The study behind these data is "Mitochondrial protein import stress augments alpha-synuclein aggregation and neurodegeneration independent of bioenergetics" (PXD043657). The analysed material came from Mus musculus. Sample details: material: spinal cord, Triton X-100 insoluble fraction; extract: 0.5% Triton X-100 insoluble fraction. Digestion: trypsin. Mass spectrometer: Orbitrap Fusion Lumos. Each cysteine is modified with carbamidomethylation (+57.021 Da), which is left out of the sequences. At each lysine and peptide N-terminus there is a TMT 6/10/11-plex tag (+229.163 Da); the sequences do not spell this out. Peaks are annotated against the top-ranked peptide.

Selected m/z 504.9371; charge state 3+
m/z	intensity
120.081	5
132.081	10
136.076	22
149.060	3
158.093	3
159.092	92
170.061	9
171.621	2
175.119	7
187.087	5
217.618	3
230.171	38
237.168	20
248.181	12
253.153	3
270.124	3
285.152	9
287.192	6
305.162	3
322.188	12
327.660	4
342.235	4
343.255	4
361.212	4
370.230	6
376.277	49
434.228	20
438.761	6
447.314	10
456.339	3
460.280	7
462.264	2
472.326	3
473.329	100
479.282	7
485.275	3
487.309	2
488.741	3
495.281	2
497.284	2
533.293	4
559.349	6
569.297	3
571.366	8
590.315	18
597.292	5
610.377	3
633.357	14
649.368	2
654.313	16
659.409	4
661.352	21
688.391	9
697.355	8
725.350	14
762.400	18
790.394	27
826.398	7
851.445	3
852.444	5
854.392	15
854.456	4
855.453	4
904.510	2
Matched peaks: y1 at 376.277; y2 at 473.329; y2^2+ at 237.168; y3 at 659.409; b1 at 287.192; b2 at 434.228; b3 at 597.292; b4 at 654.313; b5 at 725.350; b6 at 854.392; b2-64 at 370.230; b3-64 at 533.293; b4-64 at 590.315; b5-64 at 661.352; b6-64 at 790.394; a3 at 569.297; a5 at 697.355; a6 at 826.398; Y immonium at 136.076; W immonium at 159.092; tag ion at 230.171
Best match: GM[+15.9949]YGAEWPK
Confidence: high, 99%
Monoisotopic mass: 1511.7848 Da
Bond coverage: 8 of 8
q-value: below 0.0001
Source protein: Glycolipid transfer protein (Gltp, Q9JL62)
Location: 79-87
Organism: Mus musculus
Order taken from the database: none